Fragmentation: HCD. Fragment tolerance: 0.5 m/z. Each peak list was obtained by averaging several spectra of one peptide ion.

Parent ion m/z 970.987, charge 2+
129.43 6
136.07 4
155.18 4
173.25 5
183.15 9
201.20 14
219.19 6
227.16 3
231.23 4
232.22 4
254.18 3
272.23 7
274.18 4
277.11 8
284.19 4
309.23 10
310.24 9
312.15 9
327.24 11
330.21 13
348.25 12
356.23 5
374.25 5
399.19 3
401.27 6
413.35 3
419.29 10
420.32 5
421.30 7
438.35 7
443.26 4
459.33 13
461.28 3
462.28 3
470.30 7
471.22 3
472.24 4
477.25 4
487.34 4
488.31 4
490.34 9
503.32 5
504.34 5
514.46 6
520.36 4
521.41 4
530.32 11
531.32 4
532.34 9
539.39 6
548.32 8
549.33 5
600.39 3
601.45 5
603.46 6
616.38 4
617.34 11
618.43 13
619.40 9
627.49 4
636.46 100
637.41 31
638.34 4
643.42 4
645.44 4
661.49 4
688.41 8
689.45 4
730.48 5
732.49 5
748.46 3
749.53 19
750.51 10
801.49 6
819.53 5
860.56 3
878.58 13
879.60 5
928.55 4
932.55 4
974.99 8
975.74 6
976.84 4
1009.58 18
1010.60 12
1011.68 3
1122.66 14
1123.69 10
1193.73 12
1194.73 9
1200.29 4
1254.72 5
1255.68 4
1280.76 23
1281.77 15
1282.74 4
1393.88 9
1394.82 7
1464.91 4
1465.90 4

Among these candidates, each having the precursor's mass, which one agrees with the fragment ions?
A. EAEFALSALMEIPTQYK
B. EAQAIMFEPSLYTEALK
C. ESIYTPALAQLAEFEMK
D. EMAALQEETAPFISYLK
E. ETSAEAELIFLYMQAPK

The answer is EAEFALSALMEIPTQYK, option A.

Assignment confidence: almost certain, 99%
Peak assignments: a2 (173.25) | b2-18 (183.15) | b2 (201.20) | y2 (310.24) | b3-18 (312.15) | b3 (330.21) | y3-17 (421.30) | y3 (438.35) | b4-18 (459.33) | b4 (477.25) | a5 (520.36) | b5-18 (530.32) | y4 (539.39) | b5 (548.32) | y5-18 (618.43) | y5 (636.46) | y5 isotope (637.41) | b6-18 (643.42) | b6 (661.49) | b7-18 (730.48) | y6-17 (732.49) | b7 (748.46) | y6 (749.53) | y6 isotope (750.51) | b8-18 (801.49) | b8 (819.53) | y7-18 (860.56) | y7 (878.58) | y7 isotope (879.60) | b9 (932.55) | y8 (1009.58) | y8 isotope (1010.60) | y9 (1122.66) | y9 isotope (1123.69) | y10 (1193.73) | y10 isotope (1194.73) | y11 (1280.76) | y11 isotope (1281.77) | y12 (1393.88) | y12 isotope (1394.82) | y13 (1464.91) | y13 isotope (1465.90)